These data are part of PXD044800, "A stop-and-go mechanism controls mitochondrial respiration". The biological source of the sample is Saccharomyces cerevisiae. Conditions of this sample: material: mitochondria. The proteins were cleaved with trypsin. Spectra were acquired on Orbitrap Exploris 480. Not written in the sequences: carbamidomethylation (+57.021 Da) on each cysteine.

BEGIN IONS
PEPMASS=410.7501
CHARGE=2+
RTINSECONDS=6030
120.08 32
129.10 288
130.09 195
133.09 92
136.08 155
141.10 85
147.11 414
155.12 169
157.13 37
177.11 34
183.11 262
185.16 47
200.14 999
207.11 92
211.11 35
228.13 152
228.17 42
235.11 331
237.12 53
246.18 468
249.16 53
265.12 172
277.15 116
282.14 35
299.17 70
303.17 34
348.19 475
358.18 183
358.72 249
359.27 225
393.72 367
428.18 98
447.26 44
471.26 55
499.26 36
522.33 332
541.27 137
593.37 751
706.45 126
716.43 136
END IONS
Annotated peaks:
m/z 147.11: y1+ +K
m/z 246.18: y2+ +V
m/z 359.27: y3+ +L
m/z 522.33: y4+ +Y
m/z 593.37: y5+ +A
m/z 706.45: y6+ +L
m/z 228.13: b2+ +NL
m/z 299.17: b3+ +A
m/z 129.10: y1-H2O+
m/z 130.09: y1-NH3+
m/z 228.17: y2-H2O+
m/z 211.11: b2-NH3+
m/z 282.14: b3-NH3+
m/z 200.14: a2+
m/z 207.11: internal AY-CO
m/z 235.11: internal AY
m/z 249.16: internal YL-CO
m/z 277.15: internal YL
m/z 348.19: internal LAY
m/z 447.26: internal AYLV
m/z 136.08: Y immonium
Call: NLAYLVK
Estimated probability: 0.99
PTMs: none
Monoisotopic mass: 819.4854 Da
Mass error: +0.3 ppm
Explained intensity: 70%
Bonds covered: 6 of 6
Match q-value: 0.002
Observed mass: 819.486 Da
Peptide ends: one end was not made by the enzyme